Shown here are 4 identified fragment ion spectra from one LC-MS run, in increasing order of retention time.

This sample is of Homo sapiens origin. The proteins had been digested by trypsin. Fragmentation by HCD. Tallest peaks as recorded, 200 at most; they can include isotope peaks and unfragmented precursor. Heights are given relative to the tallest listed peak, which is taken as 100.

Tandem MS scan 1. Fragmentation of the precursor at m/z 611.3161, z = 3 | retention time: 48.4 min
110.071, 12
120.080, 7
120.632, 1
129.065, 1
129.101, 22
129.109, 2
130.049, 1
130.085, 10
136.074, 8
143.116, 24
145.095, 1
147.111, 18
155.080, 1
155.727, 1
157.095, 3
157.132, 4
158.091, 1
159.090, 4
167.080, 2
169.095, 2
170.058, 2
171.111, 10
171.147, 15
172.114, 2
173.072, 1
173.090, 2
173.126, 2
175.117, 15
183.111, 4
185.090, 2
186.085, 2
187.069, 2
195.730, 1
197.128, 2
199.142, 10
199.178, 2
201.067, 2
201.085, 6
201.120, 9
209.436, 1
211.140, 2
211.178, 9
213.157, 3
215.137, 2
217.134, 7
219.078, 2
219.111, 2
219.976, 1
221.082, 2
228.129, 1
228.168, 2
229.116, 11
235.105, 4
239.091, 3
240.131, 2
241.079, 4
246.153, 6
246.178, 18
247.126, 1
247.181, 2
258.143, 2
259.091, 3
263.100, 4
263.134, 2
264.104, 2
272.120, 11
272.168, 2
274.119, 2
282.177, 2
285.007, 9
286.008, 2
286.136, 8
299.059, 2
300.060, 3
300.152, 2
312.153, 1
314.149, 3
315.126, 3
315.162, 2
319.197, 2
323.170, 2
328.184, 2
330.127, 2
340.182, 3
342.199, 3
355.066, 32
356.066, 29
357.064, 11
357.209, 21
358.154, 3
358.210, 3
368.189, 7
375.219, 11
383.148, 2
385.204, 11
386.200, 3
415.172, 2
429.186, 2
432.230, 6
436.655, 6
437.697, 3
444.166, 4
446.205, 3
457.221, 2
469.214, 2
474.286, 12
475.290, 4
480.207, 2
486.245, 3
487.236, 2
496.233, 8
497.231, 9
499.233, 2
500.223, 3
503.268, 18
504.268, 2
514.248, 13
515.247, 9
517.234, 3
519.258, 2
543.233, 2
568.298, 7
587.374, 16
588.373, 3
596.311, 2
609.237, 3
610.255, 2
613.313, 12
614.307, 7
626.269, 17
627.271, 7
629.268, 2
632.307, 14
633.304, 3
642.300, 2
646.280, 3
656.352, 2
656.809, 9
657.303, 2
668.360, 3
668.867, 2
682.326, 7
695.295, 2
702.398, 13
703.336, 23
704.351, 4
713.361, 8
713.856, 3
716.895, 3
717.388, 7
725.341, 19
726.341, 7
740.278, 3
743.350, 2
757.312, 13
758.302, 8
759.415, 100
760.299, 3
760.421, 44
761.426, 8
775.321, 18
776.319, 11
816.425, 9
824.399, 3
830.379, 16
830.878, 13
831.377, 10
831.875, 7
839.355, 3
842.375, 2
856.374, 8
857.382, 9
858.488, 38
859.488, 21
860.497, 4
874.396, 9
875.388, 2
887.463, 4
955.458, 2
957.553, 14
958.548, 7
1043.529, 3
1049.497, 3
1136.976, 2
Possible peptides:
- MSINAEEVVVGDLVEVK at M+1, highly likely
Elemental formula: C79H135N19O28S
Intensity explained: 43%
Order taken from the database: M1-S2, I3-N4
Identified fragments:
m/z 129.101: y1-H2O
m/z 130.085: y1-NH3
m/z 147.111: y1
m/z 201.067: b2-H2O
m/z 219.078: b2
m/z 228.168: y2-H2O
m/z 246.178: y2
m/z 247.181: y2 isotope
m/z 272.120: VGD internal
m/z 286.136: GDL internal
m/z 314.149: b3-H2O
m/z 315.126: NAE internal
m/z 315.162: SIN internal
m/z 328.184: EVV internal
m/z 330.127: AEE internal
m/z 342.199: LVE internal
m/z 357.209: y3-H2O
m/z 358.210: y3-H2O isotope
m/z 375.219: y3
m/z 385.204: VGDL internal
m/z 386.200: SINA internal
m/z 444.166: NAEE internal
m/z 446.205: b4
m/z 474.286: y4
m/z 475.290: y4 isotope
m/z 499.233: b5-H2O
m/z 517.234: b5
m/z 587.374: y5
m/z 588.373: y5 isotope
m/z 646.280: b6
m/z 702.398: y6
m/z 757.312: b7-H2O
m/z 758.302: b7-NH3
m/z 759.415: y7
m/z 760.421: y7 isotope
m/z 761.426: y7 2nd isotope
m/z 775.321: b7
m/z 776.319: b7 isotope
m/z 856.374: b8-H2O
m/z 857.382: b8-H2O isotope
m/z 858.488: y8
m/z 859.488: y8 isotope
m/z 860.497: y8 2nd isotope
m/z 874.396: b8
m/z 955.458: b9-H2O
m/z 957.553: y9
m/z 958.548: y9 isotope

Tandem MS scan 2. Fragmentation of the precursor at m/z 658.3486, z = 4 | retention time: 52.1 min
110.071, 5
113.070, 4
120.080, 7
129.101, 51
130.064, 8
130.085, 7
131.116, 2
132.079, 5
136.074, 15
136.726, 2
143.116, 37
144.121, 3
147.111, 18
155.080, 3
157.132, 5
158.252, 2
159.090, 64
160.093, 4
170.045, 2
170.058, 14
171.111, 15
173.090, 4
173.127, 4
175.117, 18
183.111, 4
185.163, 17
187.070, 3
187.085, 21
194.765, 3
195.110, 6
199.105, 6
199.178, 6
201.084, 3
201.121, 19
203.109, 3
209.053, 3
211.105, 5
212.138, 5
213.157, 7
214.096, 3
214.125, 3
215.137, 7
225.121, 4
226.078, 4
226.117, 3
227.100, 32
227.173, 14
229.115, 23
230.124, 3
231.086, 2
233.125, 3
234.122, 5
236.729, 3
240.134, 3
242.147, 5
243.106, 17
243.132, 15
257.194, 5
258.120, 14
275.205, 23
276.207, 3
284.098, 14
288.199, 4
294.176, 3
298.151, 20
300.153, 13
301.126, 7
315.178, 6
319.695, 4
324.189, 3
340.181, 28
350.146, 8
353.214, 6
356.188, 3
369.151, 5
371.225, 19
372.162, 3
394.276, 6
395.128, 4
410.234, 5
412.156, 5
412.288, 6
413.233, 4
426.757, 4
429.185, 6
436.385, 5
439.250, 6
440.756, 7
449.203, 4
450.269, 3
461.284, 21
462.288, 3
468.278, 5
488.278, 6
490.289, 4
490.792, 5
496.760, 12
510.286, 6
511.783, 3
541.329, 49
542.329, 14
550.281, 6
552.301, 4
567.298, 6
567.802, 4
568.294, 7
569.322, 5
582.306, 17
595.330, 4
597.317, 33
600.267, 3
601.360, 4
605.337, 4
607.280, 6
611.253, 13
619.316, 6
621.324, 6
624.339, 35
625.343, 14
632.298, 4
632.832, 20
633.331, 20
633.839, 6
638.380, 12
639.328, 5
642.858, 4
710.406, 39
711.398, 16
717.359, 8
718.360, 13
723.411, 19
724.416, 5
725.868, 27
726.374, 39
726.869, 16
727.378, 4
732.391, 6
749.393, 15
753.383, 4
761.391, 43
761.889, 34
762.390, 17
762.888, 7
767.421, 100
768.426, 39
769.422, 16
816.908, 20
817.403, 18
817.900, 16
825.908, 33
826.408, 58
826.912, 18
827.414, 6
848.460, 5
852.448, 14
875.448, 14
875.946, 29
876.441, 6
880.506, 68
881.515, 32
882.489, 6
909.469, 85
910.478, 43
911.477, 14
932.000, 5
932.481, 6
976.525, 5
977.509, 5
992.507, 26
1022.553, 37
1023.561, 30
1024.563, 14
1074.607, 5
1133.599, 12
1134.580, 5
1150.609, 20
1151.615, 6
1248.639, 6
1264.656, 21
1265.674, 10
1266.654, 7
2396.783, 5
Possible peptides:
- AVKLEPELVEAWNQLGEVYWKK at M+1, highly likely
Elemental formula: C124H189N29O34
Intensity explained: 73%
Order taken from the database: A1-V2, K3-L4
Identified fragments:
m/z 129.101: y1-H2O
m/z 130.085: y1-NH3
m/z 136.074: immonium Y
m/z 143.116: a2
m/z 144.121: a2 isotope
m/z 147.111: y1
m/z 159.090: immonium W
m/z 160.093: immonium W isotope
m/z 171.111: b2
m/z 173.090: EA-CO internal
m/z 185.163: LV-CO internal
m/z 187.070: GE internal
m/z 199.105: EP-CO internal
m/z 201.084: EA internal
m/z 201.121: VE-CO internal
m/z 211.105: VE-H2O internal
m/z 213.157: LV internal
m/z 215.137: LE-CO internal
m/z 225.121: LE-H2O internal
m/z 227.100: EP internal
m/z 229.115: VE internal
m/z 242.147: QL internal
m/z 243.106: NQ internal
m/z 243.132: LE internal
m/z 257.194: y2-H2O
m/z 258.120: AW internal
m/z 275.205: y2
m/z 276.207: y2 isotope
m/z 300.153: VEA internal
m/z 301.126: WN internal
m/z 315.178: WK internal
m/z 319.695: b6++
m/z 340.181: LEP internal
m/z 350.146: YW internal
m/z 353.214: KLE-H2O internal
m/z 356.188: NQL internal
m/z 371.225: KLE internal
m/z 372.162: AWN internal
m/z 394.276: b4-H2O
m/z 412.288: b4
m/z 413.233: LVEA internal
m/z 429.185: WNQ internal
m/z 439.250: PELV internal
m/z 440.756: b8++
m/z 461.284: y3
m/z 462.288: y3 isotope
m/z 468.278: KLEP internal
m/z 490.289: b9++
m/z 490.792: b9++ isotope
m/z 511.783: y8++
m/z 541.329: b5
m/z 542.329: b5 isotope
m/z 567.298: y9-NH3++
m/z 567.802: y9-NH3++ isotope
m/z 568.294: PELVE internal
m/z 624.339: y4
m/z 625.343: y4 isotope
m/z 632.832: y10++
m/z 633.331: y10++ isotope
m/z 638.380: b6
m/z 639.328: PELVEA internal
m/z 717.359: y11-NH3++
m/z 723.411: y5
m/z 724.416: y5 isotope
m/z 725.868: y11++
m/z 726.374: y11++ isotope
m/z 761.391: y12++
m/z 761.889: y12++ isotope
m/z 762.390: y12++ 2nd isotope
m/z 762.888: y12++ 3rd isotope
m/z 767.421: b7
m/z 768.426: b7 isotope
m/z 816.908: y13-H2O++
m/z 817.403: y13-H2O++ isotope
m/z 817.900: y13-H2O++ 2nd isotope
m/z 825.908: y13++
m/z 826.408: y13++ isotope
m/z 826.912: y13++ 2nd isotope
m/z 827.414: y13++ 3rd isotope
m/z 852.448: y6
m/z 875.448: y14++
m/z 875.946: y14++ isotope
m/z 876.441: y14++ 2nd isotope
m/z 880.506: b8
m/z 881.515: b8 isotope
m/z 909.469: y7
m/z 910.478: y7 isotope
m/z 911.477: y7 2nd isotope
m/z 1022.553: y8
m/z 1023.561: y8 isotope
m/z 1024.563: y8 2nd isotope
m/z 1150.609: y9
m/z 1151.615: y9 isotope
m/z 1264.656: y10

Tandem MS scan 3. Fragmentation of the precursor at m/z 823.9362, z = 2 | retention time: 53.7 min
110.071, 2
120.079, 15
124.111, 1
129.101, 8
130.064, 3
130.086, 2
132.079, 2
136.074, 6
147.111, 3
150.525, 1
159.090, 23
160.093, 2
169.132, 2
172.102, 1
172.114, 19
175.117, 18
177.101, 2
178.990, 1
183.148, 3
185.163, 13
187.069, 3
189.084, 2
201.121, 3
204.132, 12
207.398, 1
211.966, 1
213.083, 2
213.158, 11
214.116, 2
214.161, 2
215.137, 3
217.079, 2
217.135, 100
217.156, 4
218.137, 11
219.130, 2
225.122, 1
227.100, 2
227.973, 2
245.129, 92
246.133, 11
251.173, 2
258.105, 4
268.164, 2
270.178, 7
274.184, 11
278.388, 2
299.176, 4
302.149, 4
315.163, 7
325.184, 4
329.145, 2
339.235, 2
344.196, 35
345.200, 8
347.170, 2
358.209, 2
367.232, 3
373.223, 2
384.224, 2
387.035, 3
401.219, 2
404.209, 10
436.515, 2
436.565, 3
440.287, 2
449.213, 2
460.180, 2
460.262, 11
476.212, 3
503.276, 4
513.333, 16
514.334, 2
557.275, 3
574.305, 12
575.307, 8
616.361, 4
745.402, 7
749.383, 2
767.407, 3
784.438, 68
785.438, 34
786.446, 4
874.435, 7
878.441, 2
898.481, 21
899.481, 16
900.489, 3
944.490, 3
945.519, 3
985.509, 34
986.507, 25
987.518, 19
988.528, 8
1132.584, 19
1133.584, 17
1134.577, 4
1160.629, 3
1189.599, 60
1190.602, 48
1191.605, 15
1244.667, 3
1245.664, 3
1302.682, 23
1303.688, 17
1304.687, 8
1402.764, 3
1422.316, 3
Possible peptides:
- MIVLGFSNPINWVR at M+1, highly likely
Elemental formula: C77H120N20O18S
Intensity explained: 78%
Order taken from the database: M1-I2, P9-I10
Identified fragments:
m/z 120.079: immonium F
m/z 159.090: immonium W
m/z 160.093: immonium W isotope
m/z 175.117: y1
m/z 185.163: IV-CO internal
m/z 213.158: IV internal
m/z 214.161: IV internal isotope
m/z 217.135: a2
m/z 218.137: a2 isotope
m/z 245.129: b2
m/z 246.133: b2 isotope
m/z 270.178: VLG internal
m/z 274.184: y2
m/z 325.184: NPI internal
m/z 344.196: b3
m/z 345.200: b3 isotope
m/z 460.262: y3
m/z 557.275: y4-NH3
m/z 574.305: y4
m/z 575.307: y4 isotope
m/z 767.407: y6-NH3
m/z 784.438: y6
m/z 785.438: y6 isotope
m/z 786.446: y6 2nd isotope
m/z 898.481: y7
m/z 899.481: y7 isotope
m/z 900.489: y7 2nd isotope
m/z 985.509: y8
m/z 986.507: y8 isotope
m/z 987.518: y8 2nd isotope
m/z 988.528: y8 3rd isotope
m/z 1132.584: y9
m/z 1133.584: y9 isotope
m/z 1189.599: y10
m/z 1190.602: y10 isotope
m/z 1191.605: y10 2nd isotope
m/z 1302.682: y11
m/z 1303.688: y11 isotope
m/z 1304.687: y11 2nd isotope

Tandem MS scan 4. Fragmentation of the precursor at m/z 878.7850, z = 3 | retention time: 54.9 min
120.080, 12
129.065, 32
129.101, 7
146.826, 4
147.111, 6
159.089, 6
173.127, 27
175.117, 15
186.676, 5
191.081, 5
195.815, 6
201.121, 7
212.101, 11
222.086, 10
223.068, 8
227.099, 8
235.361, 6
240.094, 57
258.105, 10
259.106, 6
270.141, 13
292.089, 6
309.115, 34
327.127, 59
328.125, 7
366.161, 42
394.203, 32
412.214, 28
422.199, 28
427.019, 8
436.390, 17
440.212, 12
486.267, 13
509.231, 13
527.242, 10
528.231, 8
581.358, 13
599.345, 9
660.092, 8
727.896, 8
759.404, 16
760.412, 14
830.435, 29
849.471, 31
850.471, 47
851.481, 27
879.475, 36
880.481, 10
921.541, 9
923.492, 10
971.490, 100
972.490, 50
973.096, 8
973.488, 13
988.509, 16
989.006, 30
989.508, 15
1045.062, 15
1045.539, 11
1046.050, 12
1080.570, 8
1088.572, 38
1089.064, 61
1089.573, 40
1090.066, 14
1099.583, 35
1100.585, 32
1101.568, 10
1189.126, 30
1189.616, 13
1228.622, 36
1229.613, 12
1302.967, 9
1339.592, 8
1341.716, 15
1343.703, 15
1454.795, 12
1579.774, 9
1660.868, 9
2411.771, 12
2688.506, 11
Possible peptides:
- EQSISLMSVGFLLEKPDEAVVWR at M+1, highly likely
Elemental formula: C119H189N29O36S
Intensity explained: 41%
Order taken from the database: E1-Q2, S3-I4, M7-F11, P16-D17, E18-W22
Identified fragments:
m/z 120.080: immonium F
m/z 159.089: immonium W
m/z 175.117: y1
m/z 240.094: b2-H2O
m/z 258.105: b2
m/z 327.127: b3-H2O
m/z 440.212: b4-H2O
m/z 527.242: b5-H2O
m/z 528.231: b5-NH3
m/z 727.896: y12++
m/z 759.404: y6
m/z 760.412: y6 isotope
m/z 971.490: y8
m/z 972.490: y8 isotope
m/z 973.488: y8 2nd isotope
m/z 988.509: y17++
m/z 989.006: y17++ isotope
m/z 989.508: y17++ 2nd isotope
m/z 1045.062: y18++
m/z 1088.572: y19++
m/z 1099.583: y9
m/z 1100.585: y9 isotope
m/z 1228.622: y10
m/z 1341.716: y11
m/z 1454.795: y12